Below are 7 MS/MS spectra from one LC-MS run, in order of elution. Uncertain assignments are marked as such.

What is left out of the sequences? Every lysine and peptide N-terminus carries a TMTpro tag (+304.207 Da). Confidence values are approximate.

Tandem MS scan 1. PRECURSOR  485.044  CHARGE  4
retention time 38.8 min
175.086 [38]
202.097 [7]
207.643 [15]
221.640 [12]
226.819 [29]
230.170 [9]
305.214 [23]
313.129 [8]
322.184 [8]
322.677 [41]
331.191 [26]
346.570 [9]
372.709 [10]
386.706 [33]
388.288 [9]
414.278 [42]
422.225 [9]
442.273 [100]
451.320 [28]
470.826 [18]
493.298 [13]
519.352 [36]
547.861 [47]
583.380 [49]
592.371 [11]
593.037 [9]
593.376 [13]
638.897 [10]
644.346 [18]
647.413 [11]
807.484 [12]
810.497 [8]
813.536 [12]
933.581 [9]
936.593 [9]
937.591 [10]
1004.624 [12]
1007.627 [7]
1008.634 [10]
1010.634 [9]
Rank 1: HW(ox)QAGPGKK [0.90]
Marked peaks: y1 +K = 451.320, y3²⁺ +GK = 470.826, y4²⁺ +P = 519.352, y4³⁺ = 346.570, y5²⁺ +G = 547.861, y6²⁺ +A = 583.380, y7²⁺ +Q = 647.413, b1 +H = 442.273, b1²⁺ = 221.640, b2 +W(ox) = 644.346, b2²⁺ = 322.677, b3²⁺ +Q = 386.706, b4²⁺ +A = 422.225, y7-NH3²⁺ = 638.897, a1 = 414.278, whole tag = 305.214

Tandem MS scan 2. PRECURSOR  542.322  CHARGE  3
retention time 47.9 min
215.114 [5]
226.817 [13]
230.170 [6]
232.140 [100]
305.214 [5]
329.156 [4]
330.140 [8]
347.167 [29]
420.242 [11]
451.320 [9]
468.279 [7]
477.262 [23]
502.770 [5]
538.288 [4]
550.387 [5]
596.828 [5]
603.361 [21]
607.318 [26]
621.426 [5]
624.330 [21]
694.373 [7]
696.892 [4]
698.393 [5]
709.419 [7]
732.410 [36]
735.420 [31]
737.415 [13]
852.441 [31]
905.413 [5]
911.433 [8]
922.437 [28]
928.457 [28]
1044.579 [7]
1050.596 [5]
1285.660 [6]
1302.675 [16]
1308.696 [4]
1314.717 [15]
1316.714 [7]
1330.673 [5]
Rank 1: N(deam)GRIEEAVK [0.75] / other [0.25]
Marked peaks: y1 +K = 451.320, y2 +V = 550.387, y3 +A = 621.426, y8²⁺ = 603.361, b1 +N(deam) = 420.242, b2 +G = 477.262, b6²⁺ = 502.770, b7²⁺ +A = 538.288, whole tag = 305.214

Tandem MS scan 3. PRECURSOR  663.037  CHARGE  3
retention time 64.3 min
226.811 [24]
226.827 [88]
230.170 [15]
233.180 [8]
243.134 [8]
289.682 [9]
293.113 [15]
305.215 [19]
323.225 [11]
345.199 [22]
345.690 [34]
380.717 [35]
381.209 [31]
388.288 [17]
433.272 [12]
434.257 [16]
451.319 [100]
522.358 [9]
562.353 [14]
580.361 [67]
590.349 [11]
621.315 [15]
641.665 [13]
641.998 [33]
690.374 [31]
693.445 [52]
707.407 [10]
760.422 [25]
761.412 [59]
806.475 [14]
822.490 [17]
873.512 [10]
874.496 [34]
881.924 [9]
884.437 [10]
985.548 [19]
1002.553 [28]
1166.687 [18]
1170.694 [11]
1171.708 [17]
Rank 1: Q(deam)QQALQYELEK [0.55] / QQQ(deam)ALQYELEK [0.25] / QQ(deam)QALQYELEK [0.15]
Same sequence; the site is what is uncertain.
Marked peaks under the best match: y1 +K = 451.319, y2 +E = 580.361, y3 +L = 693.445, y4 +E = 822.490, y5 +Y = 985.548, b1 +Q(deam) = 434.257, b3 +QQ = 690.374, b4 +A = 761.412, b5 +L = 874.496, b6 +Q = 1002.553, y2-H2O = 562.353, EL internal = 243.134, YE internal = 293.113, whole tag = 305.215

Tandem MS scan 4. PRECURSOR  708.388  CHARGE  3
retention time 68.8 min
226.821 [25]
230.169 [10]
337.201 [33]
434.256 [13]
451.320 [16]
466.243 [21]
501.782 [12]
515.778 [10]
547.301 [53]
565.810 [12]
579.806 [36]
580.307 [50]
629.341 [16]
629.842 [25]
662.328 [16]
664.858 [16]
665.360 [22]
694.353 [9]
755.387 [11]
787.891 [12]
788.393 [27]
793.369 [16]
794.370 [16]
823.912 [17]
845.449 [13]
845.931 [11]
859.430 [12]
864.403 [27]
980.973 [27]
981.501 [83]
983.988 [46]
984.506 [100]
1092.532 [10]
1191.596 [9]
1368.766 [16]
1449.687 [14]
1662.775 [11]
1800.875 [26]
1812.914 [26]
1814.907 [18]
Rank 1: not identified

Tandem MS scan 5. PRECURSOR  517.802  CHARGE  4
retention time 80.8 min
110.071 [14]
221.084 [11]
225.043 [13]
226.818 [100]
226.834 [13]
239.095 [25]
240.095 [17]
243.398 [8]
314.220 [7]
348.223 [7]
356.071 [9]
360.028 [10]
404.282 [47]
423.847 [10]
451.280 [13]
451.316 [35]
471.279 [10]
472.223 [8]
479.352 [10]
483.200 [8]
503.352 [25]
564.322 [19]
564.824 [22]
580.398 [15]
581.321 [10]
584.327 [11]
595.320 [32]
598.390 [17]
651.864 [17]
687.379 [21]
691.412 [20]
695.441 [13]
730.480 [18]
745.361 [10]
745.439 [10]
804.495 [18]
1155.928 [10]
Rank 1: VVMGLHPEIAPFK with a sodium ion in place of a proton (+21.982 Da) (unlocalised) [0.90]
Marked peaks: y1 +K = 451.316, y2 +F = 598.390, y3 +P = 695.441, y3²⁺ = 348.223, y7²⁺ = 564.322, b1 +V = 404.282, b2 +V = 503.352, b4 +MG = 691.412, b5 +L = 804.495, b6²⁺ +H = 471.279, b8²⁺ +PE(na) = 595.320, b9²⁺ +I = 651.864, b10²⁺ +A = 687.379, immonium H = 110.071, y7²⁺ isotope = 564.824

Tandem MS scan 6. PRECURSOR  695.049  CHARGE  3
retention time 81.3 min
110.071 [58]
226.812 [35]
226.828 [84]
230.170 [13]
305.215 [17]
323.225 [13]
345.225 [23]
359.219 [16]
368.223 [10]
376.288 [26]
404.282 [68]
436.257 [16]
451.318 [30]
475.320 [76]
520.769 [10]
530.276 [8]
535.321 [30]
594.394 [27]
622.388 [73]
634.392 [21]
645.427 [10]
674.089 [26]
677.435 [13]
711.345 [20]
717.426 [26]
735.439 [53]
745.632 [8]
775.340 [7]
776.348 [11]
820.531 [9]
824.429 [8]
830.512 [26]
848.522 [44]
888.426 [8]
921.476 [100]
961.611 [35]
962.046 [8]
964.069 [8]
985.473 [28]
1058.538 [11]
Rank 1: MVVTLIHPIAM(ox)D(-h2o)DGLR [0.45] / MVVTLIHPIAM(ox)DD(-h2o)GLR [0.45]
Same sequence; the site is what is uncertain.
Marked peaks under the best match: y3 +GLR = 345.225, y7 = 775.340, y8 +I = 888.426, y9 +P = 985.473, b1 +M = 436.257, b2 +V = 535.321, b3 +V = 634.392, b4 +T = 735.439, b5 +L = 848.522, b6 +I = 961.611, y7-CH4SO = 711.345, y8-CH4SO = 824.429, y9-CH4SO = 921.476, y10-CH4SO = 1058.538, b4-H2O = 717.426, b5-H2O = 830.512, a5 = 820.531, immonium H = 110.071, whole tag = 305.215

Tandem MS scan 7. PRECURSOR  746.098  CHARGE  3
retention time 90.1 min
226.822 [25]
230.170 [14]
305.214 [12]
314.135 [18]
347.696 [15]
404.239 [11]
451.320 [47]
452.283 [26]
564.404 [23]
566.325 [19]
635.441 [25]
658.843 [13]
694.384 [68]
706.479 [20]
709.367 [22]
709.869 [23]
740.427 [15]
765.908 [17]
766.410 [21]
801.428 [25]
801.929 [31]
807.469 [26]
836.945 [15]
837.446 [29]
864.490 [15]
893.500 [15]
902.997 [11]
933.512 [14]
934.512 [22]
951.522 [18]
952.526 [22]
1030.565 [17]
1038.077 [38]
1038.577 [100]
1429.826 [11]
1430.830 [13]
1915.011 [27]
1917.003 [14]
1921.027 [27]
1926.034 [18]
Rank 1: FNQIGSLTETLAAIK with a sodium ion in place of a proton (+21.982 Da); the site is not settled [0.90]
Marked peaks: y1 +K = 451.320, y2 +I = 564.404, y3 +A = 635.441, y4 +A = 706.479, y11 = 1429.826, b1 +F = 452.283, b2 +N = 566.325, b3 +Q = 694.384, b4 +I = 807.469, b5 +G = 864.490, b6 +S = 951.522, b6-H2O = 933.512, precursor-NH3³⁺ = 740.427, whole tag = 305.214, b6 isotope = 952.526, y11 isotope = 1430.830

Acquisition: Digested with trypsin. The experiment used Orbitrap Fusion Lumos as its mass spectrometer.